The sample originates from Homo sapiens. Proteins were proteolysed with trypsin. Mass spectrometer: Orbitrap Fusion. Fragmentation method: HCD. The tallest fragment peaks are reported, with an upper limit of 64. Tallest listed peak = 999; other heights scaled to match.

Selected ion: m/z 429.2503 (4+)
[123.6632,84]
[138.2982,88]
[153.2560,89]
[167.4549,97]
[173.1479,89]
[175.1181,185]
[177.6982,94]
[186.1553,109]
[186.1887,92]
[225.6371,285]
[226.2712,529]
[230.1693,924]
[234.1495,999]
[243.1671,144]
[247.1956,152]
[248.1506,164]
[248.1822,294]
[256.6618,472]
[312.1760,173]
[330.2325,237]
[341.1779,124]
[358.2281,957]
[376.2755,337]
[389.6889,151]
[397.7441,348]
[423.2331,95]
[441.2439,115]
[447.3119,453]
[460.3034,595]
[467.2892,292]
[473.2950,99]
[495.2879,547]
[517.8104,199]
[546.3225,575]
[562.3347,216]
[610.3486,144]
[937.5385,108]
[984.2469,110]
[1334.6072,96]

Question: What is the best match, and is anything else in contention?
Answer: {"(+229.16)-QHQGN(+0.98)K(+229.16)DAK(+229.16)": "secure"}

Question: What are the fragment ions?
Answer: b1 = 358.2281; tag ion = 230.1693; y4²⁺ = 460.3034; y6²⁺ = 546.3225; b2 = 495.2879; y2 = 447.3119; y1 = 376.2755; a2 = 467.2892; a1 = 330.2325; y3 = 562.3347; y5²⁺ = 517.8104; b3²⁺ = 312.1760; b2²⁺ = 248.1506; b5-NH3²⁺ = 389.6889; y7²⁺ = 610.3486; b7³⁺ = 423.2331

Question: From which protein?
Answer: SPATS2-like protein (SPATS2L, Q9NUQ6), residues 77 to 85.

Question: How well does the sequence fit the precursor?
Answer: Calculated m/z 429.2517 implies an error of -3.3 ppm.

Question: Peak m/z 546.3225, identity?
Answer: The ion at m/z 546.3225 is y6²⁺, corresponding to the last 6 residues (GNKDAK), charge 2+.